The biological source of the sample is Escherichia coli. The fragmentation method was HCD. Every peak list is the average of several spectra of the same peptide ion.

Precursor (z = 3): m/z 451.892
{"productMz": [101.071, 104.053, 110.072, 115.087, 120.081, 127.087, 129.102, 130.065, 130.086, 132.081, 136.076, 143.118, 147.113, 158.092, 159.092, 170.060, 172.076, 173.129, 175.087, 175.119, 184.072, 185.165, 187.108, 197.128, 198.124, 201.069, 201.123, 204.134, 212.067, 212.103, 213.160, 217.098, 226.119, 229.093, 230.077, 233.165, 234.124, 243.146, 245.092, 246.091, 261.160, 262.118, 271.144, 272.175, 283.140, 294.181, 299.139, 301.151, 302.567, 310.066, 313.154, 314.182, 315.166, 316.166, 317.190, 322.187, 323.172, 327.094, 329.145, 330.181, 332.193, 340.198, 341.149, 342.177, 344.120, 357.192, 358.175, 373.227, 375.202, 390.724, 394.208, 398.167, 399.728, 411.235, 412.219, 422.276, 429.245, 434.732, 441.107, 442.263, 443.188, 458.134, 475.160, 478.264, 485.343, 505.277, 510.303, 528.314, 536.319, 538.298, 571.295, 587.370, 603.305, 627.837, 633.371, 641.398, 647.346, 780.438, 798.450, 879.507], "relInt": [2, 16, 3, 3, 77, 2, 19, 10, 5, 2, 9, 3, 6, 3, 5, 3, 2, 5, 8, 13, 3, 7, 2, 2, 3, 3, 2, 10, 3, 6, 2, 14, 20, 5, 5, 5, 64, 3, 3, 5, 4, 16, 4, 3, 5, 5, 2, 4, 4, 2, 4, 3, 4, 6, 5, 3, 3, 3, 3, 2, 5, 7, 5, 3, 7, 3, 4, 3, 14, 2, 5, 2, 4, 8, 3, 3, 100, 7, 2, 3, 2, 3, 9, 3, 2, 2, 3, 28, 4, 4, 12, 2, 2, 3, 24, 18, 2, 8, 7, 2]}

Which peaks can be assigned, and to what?
147.113 [y1 +K], 294.181 [y2 +F], 422.276 [y3 +K], 536.319 [y4 +N], 633.371 [y5 +P], 317.190 [y5^2], 780.438 [y6 +F], 390.724 [y6^2], 879.507 [y7 +V], 246.091 [b2 +MN], 475.160 [b4 +ND], 129.102 [y1-H2O], 130.086 [y1-NH3], 603.305 [y10-NH3^2], 458.134 [b4-NH3], 329.145 [int. NDV], 340.198 [int. PNK], 344.120 [int. NND], 443.188 [int. NNDV], 104.053 [imm(M)], 120.081 [imm(F)]

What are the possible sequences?
- MNNDVFPNKFK, near certain, 99%

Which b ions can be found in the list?
b2 and b4.